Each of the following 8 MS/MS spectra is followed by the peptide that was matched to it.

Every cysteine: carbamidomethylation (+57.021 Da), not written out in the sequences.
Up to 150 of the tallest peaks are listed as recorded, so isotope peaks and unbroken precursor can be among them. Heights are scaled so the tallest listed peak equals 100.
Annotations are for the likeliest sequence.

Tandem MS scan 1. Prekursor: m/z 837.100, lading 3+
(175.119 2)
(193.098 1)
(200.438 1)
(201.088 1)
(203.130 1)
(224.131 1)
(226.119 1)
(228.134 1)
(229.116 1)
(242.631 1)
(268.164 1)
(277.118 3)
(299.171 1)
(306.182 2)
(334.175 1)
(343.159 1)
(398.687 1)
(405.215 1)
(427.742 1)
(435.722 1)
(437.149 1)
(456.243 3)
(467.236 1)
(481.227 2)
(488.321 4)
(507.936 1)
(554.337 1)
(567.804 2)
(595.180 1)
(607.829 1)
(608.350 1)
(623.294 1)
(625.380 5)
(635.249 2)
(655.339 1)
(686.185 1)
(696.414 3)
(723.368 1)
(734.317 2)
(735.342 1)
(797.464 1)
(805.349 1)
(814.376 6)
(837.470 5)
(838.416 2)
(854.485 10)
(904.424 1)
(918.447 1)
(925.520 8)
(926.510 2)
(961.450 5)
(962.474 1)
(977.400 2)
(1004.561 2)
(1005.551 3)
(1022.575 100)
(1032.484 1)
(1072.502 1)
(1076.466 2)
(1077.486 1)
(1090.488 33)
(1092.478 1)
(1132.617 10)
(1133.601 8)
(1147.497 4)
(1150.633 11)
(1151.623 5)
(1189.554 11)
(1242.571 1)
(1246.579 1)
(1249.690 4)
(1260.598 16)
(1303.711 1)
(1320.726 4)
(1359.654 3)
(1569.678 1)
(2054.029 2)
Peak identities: y1 +R 175.119, y4 +SLL 488.321, y5 +H 625.380, y6 +A 696.414, y7 +T 797.464, y8 +G 854.485, y8²⁺ 427.742, y9 +A 925.520, y10 +P 1022.575, y11 +Q 1150.633, y12 +V 1249.690, y13 +A 1320.726, y19 2054.029, b3 +IPG 268.164, b5 +ST 456.243, b8 +PTC 814.376, b9 +F 961.450, b10 +E 1090.488, b11 +V 1189.554, b12 +A 1260.598, b13 +V 1359.654, y5-NH3 608.350, y10-H2O 1004.561, y10-NH3 1005.551, y11-H2O 1132.617, y11-NH3 1133.601, y13-NH3 1303.711, b12-H2O 1242.571, QP internal 226.119, VQ internal 228.134, EV internal 229.116, FE internal 277.118, AVQ internal 299.171, PGST internal 343.159, CFE internal 437.149, PTCFE internal 635.249, PTCFEV internal 734.317
Assignment: IPGSTPTCFEVAVQPAGTAHSLLR
P(correct): 0.98
Next best: none
Modified residues: only the fixed ones | Source protein: Sedoheptulose-1,7-bisphosphatase (BJF96_g708, A0A444S0G8) | Residues: 172-195 | Measured neutral mass: 2508.278 Da

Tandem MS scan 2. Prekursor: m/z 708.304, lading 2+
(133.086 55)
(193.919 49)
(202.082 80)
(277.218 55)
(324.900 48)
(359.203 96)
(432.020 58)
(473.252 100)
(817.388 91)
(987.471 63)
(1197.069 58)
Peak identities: y3 +PSR 359.203, y4 +N 473.252, y7 +CAI 817.388, b2 +SN 202.082, y9-CH4SO 987.471
Assignment: SNYSM[Oxidation]CAINPSR
P(correct): 0.90
Next best: none
Modified residues: oxidation on M5 | Measured neutral mass: 1414.593 Da

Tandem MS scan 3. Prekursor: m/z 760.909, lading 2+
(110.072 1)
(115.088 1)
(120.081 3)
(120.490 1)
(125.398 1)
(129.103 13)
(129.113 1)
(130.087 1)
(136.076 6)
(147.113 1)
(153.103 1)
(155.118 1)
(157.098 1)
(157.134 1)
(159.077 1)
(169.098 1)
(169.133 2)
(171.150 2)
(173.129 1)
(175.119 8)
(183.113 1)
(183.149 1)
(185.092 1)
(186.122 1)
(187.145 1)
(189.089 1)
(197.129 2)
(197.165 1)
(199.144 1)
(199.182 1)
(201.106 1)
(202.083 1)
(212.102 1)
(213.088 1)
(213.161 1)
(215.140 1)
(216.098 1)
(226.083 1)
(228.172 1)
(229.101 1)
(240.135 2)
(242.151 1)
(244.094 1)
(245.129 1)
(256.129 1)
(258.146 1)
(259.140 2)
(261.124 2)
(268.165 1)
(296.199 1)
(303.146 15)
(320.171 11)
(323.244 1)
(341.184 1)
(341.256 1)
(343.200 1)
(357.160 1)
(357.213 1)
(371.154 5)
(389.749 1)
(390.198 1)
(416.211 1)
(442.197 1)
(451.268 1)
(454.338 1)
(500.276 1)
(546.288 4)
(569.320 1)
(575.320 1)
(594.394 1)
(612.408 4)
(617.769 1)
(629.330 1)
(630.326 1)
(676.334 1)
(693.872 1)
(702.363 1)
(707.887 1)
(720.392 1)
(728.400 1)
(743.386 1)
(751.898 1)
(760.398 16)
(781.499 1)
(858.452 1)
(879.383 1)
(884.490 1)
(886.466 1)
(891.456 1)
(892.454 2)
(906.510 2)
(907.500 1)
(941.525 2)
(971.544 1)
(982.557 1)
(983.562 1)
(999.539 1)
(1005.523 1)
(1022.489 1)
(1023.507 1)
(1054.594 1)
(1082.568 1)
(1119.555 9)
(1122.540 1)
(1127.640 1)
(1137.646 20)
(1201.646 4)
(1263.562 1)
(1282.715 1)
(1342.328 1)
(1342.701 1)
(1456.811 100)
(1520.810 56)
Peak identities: y1 +R 175.119, y8 1005.523, y10 +PV 1201.646, b2 +YR 320.171, b5 +PVC 676.334, b7 +PI 886.466, b8 +L 999.539, b8²⁺ 500.276, y2-NH3 259.140, y8-CH4SO 941.525, y10-CH4SO 1137.646, b2-NH3 303.146, a8 971.544, precursor-H2O²⁺ 751.898, precursor 1520.810, immonium R 129.113, immonium Y 136.076
Assignment: YRPVCPILM[Oxidation]VTR
P(correct): 0.90
Next best: none
Modified residues: oxidation on M9 | Source protein: Pyruvate kinase (BJF96_g1219, A0A2J8CF38) | Residues: 427-438 | Measured neutral mass: 1519.803 Da

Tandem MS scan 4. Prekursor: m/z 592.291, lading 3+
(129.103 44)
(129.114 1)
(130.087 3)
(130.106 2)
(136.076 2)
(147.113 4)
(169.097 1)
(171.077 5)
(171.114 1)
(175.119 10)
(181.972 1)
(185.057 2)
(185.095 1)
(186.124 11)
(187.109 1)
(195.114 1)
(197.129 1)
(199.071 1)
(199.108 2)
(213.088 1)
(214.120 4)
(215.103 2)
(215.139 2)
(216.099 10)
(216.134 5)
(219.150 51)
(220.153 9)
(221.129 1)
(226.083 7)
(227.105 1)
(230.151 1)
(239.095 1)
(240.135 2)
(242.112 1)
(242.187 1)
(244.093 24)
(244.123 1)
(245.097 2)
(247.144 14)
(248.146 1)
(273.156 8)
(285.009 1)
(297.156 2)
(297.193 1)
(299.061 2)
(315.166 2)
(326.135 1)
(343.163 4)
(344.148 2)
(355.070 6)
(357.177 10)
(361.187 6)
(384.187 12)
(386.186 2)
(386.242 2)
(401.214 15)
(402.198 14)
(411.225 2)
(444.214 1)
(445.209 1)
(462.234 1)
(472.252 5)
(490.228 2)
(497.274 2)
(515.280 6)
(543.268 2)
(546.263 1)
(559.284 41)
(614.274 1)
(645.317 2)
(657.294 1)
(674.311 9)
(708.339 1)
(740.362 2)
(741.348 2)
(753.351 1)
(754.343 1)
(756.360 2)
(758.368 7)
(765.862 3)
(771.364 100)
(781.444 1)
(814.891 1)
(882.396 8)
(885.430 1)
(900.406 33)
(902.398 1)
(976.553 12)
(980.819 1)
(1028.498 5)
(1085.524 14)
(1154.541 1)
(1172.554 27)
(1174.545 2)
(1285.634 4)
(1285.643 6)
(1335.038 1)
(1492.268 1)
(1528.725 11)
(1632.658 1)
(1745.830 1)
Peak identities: y1 +R 175.119, y3 +PE 401.214, y4 +A 472.252, y5 +S 559.284, y6 +D 674.311, y7 +P 771.364, y7²⁺ 386.186, y8 +E 900.406, y9 +K 1028.498, y10 +G 1085.524, y10²⁺ 543.268, y11 +S 1172.554, y12 +L 1285.634, y14 +NE 1528.725, b2 +FV 247.144, b3 +N 361.187, b4 +E 490.228, y3-NH3 384.187, y7-H2O 753.351, y7-NH3 754.343, y8-H2O 882.396, y11-H2O 1154.541, y14-NH3²⁺ 756.360, a2 219.150, a4 462.234, AP internal 169.097, GK internal 186.124, EP-CO internal 199.108, PD internal 213.088, VN internal 214.120, NE-CO internal 216.099, NE-H2O internal 226.083, EP internal 227.105, NE internal 244.093, SGK internal 273.156, GKE-H2O internal 297.156, GKE internal 315.166, VNE internal 343.163, NEL internal 357.177, LSGK internal 386.242, SGKE internal 402.198, immonium R 129.114, a2 iso1 220.153, NE internal iso1 245.097, b2 iso1 248.146
Assignment: FVNELSGKEPDSAPER
P(correct): 0.99
Next best: none
Modified residues: none | Source protein: Endothelin-converting enzyme (BJF96_g6843, A0A444RT65) | Residues: 384-399 | Measured neutral mass: 1773.851 Da

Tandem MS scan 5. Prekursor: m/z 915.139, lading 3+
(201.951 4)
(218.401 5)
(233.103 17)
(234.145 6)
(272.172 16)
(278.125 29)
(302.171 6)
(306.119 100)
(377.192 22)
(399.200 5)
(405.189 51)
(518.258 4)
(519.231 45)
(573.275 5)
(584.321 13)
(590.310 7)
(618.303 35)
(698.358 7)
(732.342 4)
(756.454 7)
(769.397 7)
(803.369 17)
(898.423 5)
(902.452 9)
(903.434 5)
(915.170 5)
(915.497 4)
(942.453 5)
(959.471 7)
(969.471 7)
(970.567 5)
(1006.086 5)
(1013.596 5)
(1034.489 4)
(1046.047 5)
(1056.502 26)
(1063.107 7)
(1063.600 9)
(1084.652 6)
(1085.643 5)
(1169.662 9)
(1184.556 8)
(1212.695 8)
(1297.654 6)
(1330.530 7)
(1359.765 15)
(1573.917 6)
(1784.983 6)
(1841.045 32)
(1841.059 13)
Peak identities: y2 +PR 272.172, y5 +PSQ 584.321, y6 +N 698.358, y7 +A 769.397, y8 +E 898.423, y9 +A 969.471, y10 +S 1056.502, y11 +Q 1184.556, y12 +L 1297.654, b10 1034.489
Assignment: HEPAALTANEVLSLLQSAEANPSQPR
P(correct): 0.90
Next best: none
Modified residues: none | Source protein: Rhodanese domain-containing protein (BJF96_g10477, A0A2J8EM72) | Residues: 17-42 | Measured neutral mass: 2742.395 Da

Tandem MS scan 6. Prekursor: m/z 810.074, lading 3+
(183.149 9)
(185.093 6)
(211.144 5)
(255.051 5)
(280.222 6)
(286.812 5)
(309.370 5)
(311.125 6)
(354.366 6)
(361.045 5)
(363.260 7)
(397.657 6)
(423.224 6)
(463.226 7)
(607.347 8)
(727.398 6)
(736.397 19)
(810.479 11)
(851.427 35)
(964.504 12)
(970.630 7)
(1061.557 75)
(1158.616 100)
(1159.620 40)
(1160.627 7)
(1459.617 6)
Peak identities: y5 607.347, y6 +E 736.397, y7 +D 851.427, y8 +I 964.504, y9 +P 1061.557, y10 +P 1158.616, PI-CO internal 183.149, PI internal 211.144, DPPI internal 423.224, y10 iso1 1159.620, y10 iso2 1160.627
Assignment: AGYSSGSVVALYDPPIDEFSVVR
P(correct): 0.90
Next best: none
Modified residues: none | Measured neutral mass: 2427.200 Da

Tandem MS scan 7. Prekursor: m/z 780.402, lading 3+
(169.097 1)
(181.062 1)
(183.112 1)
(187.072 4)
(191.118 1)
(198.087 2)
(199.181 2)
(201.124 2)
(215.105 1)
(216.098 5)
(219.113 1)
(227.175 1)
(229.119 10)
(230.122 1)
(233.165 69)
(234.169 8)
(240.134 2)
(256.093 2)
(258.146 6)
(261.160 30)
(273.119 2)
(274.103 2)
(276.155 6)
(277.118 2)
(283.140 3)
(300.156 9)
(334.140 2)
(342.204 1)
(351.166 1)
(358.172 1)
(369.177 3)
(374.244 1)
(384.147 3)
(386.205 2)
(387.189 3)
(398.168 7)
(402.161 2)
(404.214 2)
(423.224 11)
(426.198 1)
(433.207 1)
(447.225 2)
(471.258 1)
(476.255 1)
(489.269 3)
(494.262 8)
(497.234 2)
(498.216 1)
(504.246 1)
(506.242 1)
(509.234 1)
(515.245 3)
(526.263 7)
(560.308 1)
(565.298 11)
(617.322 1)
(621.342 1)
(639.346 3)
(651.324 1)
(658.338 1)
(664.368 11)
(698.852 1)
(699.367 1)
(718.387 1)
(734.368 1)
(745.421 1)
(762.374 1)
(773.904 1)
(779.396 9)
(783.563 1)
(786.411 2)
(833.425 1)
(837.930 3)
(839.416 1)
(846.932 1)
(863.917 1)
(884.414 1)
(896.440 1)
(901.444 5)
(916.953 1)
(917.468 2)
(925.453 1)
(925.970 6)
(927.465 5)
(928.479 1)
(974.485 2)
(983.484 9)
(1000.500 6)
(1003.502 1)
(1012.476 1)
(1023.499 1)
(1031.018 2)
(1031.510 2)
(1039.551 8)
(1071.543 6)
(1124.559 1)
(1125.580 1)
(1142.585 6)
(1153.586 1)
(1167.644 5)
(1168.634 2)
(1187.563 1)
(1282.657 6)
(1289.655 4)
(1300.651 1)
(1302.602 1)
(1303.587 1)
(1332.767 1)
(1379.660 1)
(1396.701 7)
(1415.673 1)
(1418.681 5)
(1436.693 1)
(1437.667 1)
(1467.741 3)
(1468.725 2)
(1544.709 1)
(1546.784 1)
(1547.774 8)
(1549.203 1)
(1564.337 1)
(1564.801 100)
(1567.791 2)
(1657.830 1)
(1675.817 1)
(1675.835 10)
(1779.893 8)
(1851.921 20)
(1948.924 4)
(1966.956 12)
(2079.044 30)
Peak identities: y2 +EK 276.155, y3 +F 423.224, y4 +A 494.262, y5 +A 565.298, y6 +V 664.368, y9 +IFD 1039.551, y10 +K 1167.644, y12 +ND 1396.701, y13 +A 1467.741, y14 +P 1564.801, y15²⁺ +Q 846.932, y16 +S 1779.893, y17²⁺ +A 925.970, y18²⁺ +D 983.484, y19 +I 2079.044, b2 +FI 261.160, b3 +I 374.244, b4 +D 489.269, b5 +A 560.308, b12 1300.651, b15 +IFD 1675.835, y2-H2O 258.146, y4-H2O 476.255, y7-NH3 762.374, y14-H2O 1546.784, y14-NH3 1547.774, y14-H2O²⁺ 773.904, y15-H2O²⁺ 837.930, y18-NH3 1948.924, y18-H2O²⁺ 974.485, y19-H2O²⁺ 1031.018, b4-H2O 471.258, b15-H2O 1657.830, a2 233.165, PA internal 169.097, DA internal 187.072, AF-CO internal 191.118, SQ-H2O internal 198.087, II-CO internal 199.181, ID-CO internal 201.124, DV internal 215.105, SQ internal 216.098, AF internal 219.113, II internal 227.175, ID internal 229.119, DAS-H2O internal 256.093, DAS internal 274.103, FE internal 277.118, PAN internal 283.140, IDA internal 300.156, IID internal 342.204, NDK internal 358.172, IDAS internal 387.189, PAND internal 398.168, DASQ internal 402.161, FDVA internal 433.207, PANDK internal 526.263, PANDKI internal 639.346, ID internal iso1 230.122, a2 iso1 234.169
Assignment: FIIDASQPANDKIFDVAAFEK
P(correct): 0.99
Next best: none
Modified residues: none | Source protein: 60S ribosomal protein L22 (BJF96_g2677, A0A2J8CB22) | Residues: 20-40 | Measured neutral mass: 2338.184 Da

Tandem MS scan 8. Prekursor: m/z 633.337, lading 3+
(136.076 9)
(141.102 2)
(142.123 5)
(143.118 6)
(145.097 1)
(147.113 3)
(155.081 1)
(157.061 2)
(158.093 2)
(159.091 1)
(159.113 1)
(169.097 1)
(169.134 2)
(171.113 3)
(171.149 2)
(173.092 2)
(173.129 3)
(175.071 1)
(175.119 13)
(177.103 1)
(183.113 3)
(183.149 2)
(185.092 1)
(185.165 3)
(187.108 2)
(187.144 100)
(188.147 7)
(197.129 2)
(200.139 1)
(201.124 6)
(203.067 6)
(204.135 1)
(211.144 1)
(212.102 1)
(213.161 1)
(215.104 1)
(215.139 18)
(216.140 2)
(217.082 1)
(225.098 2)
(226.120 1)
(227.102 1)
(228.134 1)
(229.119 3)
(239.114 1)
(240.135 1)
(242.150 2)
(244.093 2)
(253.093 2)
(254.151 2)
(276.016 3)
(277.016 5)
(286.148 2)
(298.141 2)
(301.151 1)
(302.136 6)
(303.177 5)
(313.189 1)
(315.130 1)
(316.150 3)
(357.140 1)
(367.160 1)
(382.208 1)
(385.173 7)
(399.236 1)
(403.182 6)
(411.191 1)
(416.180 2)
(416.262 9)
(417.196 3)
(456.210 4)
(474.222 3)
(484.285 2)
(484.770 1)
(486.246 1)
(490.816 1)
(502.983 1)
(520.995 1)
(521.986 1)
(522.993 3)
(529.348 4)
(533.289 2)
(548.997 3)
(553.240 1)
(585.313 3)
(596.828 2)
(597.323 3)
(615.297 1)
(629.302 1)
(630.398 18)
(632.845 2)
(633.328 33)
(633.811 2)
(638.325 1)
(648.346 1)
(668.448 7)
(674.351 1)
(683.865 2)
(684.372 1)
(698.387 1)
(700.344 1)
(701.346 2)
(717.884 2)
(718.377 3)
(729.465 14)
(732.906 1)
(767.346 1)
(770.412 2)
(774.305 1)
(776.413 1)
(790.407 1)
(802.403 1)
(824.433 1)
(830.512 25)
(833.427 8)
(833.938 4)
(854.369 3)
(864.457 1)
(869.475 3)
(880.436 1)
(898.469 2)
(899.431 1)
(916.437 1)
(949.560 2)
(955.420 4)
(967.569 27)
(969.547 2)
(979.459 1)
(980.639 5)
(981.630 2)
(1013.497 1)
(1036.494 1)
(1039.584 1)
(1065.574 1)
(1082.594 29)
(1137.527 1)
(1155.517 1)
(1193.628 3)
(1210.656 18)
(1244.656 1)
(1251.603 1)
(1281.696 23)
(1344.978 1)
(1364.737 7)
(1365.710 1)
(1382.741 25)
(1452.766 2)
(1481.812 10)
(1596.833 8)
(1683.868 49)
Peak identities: y1 +R 175.119, y2 +Q 303.177, y3 +L 416.262, y4 +I 529.348, y5 +T 630.398, y6 +V 729.465, y7 +T 830.512, y8 +H 967.569, y8²⁺ 484.285, y9 +D 1082.594, y10 +Q 1210.656, y11 +A 1281.696, y12 +T 1382.741, y13 +V 1481.812, y14 +D 1596.833, y15 +S 1683.868, b2 +TL 215.139, b4 +SD 417.196, y1-NH3 158.093, y2-NH3 286.148, y3-NH3 399.236, y8-H2O 949.560, y9-NH3 1065.574, y9-NH3²⁺ 533.289, y10-NH3 1193.628, y10-H2O²⁺ 596.828, y10-NH3²⁺ 597.323, y12-H2O 1364.737, y12-NH3 1365.710, y14-NH3²⁺ 790.407, y15-H2O²⁺ 833.427, b2-H2O 197.129, b12-NH3 1251.603, a2 187.144, TA-CO internal 145.097, TA-H2O internal 155.081, TA internal 173.092, LS-CO internal 173.129, SD-CO internal 175.071, LS-H2O internal 183.113, DV-CO internal 187.108, LS internal 201.124, SD internal 203.067, DV internal 215.104, DH-CO internal 225.098, HT internal 239.114, LQ internal 242.150, QD internal 244.093, DH internal 253.093, LSD-H2O internal 298.141, TAQ internal 301.151, SDV internal 302.136, AQD internal 315.130, LSD internal 316.150, SDVT internal 403.182, TAQD internal 416.180, a2 iso1 188.147
Assignment: TLSDVTAQDHTVTILQR
P(correct): 0.99
Next best: none
Modified residues: none | Measured neutral mass: 1896.989 Da

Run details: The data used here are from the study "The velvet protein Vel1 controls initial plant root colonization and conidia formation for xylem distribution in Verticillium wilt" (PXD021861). Derived from Verticillium dahliae JR2. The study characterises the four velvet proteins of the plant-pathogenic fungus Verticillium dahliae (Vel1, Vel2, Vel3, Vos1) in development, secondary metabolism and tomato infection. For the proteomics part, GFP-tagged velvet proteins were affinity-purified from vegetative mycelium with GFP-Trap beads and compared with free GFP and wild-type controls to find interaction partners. Peptides were generated by digestion with trypsin. The mass spectrometer used for acquisition was Q Exactive HF. Note that fragments of known charge are reported as if singly charged.